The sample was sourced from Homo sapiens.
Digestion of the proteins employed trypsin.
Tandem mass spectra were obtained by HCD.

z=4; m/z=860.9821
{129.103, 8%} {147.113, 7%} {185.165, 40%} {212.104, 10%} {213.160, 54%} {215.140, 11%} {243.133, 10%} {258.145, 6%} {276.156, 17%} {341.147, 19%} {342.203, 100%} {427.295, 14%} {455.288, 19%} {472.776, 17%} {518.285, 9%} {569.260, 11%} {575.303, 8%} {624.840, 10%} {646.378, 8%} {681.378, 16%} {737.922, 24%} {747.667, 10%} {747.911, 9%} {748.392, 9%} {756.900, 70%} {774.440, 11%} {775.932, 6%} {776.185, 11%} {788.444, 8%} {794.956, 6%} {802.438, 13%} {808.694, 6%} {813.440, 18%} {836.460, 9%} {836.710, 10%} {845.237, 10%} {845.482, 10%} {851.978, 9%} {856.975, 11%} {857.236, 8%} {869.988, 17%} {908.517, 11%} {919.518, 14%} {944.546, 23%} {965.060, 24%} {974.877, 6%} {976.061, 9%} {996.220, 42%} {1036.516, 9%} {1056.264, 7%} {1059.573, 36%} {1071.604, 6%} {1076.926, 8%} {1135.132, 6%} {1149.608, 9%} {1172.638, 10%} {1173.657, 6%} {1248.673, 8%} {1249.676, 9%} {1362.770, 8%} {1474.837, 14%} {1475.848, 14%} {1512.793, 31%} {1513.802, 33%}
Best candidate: VLEIPYKGKDLSM[Oxidation]IVLLPNEIDGLQKLEEK (very high)
Calculated mass: 3439.8888 Da | Observed mass: 3439.899 Da
What each peak is:
* 342.20 = b3
* 756.90 = y13^2+
* 213.16 = b2
* 996.22 = y26^3+
* 185.17 = a2
* 1059.57 = y9
* 1513.80 = y13 13C
* 1512.79 = y13
* 965.06 = b17^2+
* 944.55 = y8
* 455.29 = b4
* 341.15 = internal-PNE
* 813.44 = y14^2+
* 472.78 = y8^2+
* 869.99 = y15^2+
* 276.16 = y2
* 919.52 = y16^2+
* 427.30 = a4
* 802.44 = b14^2+
* 908.52 = b16^2+
* 215.14 = internal-LE-28
* 774.44 = y6
* 569.26 = internal-PNEID
* 212.10 = internal-PN
* 243.13 = internal-LE
* 748.39 = y13-17^2+
* 518.29 = y4
* 976.06 = y17^2+
* 851.98 = b15^2+
* 646.38 = y5
* 129.10 = y1-18
* 1076.93 = y28^3+
* 147.11 = y1
* 258.15 = y2-18
* 1135.13 = b20^2+